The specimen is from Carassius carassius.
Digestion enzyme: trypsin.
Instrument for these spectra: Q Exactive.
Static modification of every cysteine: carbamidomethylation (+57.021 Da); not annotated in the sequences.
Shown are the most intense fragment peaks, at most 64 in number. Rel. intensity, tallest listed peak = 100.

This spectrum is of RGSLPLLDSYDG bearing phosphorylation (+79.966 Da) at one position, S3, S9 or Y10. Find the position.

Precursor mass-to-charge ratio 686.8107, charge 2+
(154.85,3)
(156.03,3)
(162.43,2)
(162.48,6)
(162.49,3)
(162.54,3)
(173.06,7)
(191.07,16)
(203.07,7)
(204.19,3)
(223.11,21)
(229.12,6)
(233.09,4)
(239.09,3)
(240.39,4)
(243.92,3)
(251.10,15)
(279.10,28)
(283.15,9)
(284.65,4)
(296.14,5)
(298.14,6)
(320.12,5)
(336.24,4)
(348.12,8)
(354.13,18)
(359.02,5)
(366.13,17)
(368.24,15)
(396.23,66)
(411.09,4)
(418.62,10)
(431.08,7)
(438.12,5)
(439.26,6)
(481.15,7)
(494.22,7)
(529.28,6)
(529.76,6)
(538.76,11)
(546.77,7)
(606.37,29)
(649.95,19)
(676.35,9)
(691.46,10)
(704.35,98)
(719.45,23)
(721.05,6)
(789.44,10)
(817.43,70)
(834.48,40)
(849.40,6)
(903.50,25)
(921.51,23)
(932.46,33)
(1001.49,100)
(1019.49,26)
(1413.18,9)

What is seen for b6 at 704.35, b7 at 817.43 and b8 at 932.46 fits S3 and does not fit S9. When tested against b6 at 704.35, b7 at 817.43 and b8 at 932.46, the placement at S3 holds and the placement at Y10 does not. The modification is located at S3, i.e. RGS[Phospho]LPLLDSYDG.

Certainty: confident, 99%
Peaks accounted for: y2 191.07, y3 354.13, b4 494.22, b6 704.35, b7 817.43, b8 932.46, b9 1019.49, y2-H2O 173.06, b3-H3PO4 283.15, b4-H3PO4 396.23, b6-H3PO4 606.37, b7-H3PO4 719.45, b8-H3PO4 834.48, b9-H3PO4 921.51, b9-H2O 1001.49, a6 676.35, a7 789.44, internal DS 203.07, internal SY-CO 223.11, internal LD 229.12, internal SY-H2O 233.09, internal SY 251.10, internal YD 279.10, internal DSY-H2O 348.12, internal DSY 366.13, internal PLLD 439.26, internal DSYD 481.15